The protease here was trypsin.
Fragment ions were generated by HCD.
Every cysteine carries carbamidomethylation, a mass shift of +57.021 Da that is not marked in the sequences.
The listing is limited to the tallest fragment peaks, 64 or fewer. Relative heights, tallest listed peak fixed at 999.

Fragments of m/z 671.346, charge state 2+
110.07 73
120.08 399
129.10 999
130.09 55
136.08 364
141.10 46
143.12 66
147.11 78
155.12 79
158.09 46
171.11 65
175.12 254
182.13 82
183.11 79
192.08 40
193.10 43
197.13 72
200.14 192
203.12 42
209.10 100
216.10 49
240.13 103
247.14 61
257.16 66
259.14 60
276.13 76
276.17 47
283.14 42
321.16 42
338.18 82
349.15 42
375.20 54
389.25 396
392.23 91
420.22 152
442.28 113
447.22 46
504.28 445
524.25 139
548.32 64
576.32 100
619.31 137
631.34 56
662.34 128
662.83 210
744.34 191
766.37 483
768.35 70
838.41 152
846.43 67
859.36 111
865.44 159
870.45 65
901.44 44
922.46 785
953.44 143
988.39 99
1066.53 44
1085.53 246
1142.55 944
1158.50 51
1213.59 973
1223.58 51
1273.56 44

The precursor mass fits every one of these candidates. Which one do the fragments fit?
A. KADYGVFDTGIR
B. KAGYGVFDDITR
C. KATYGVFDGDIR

Answer: B
Matched b and y ions stand at 4 for A, 17 for B and 4 for C.

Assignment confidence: secure
Explained peaks:
120.08: imm. F
136.08: imm. Y
158.09: y1-NH3
175.12: y1
182.13: b2-H2O
183.11: b2-NH3
200.14: b2
240.13: b3-NH3
247.14: int(VF)
257.16: b3
259.14: y2-NH3
276.17: y2
349.15: int(AGYG)
389.25: y3
392.23: a4
420.22: b4
504.28: y4
548.32: a6
576.32: b6
619.31: y5
662.34: precursor-H2O 2+
662.83: precursor-NH3 2+
766.37: y6
838.41: b8
865.44: y7
922.46: y8
953.44: b9
1085.53: y9
1142.55: y10
1213.59: y11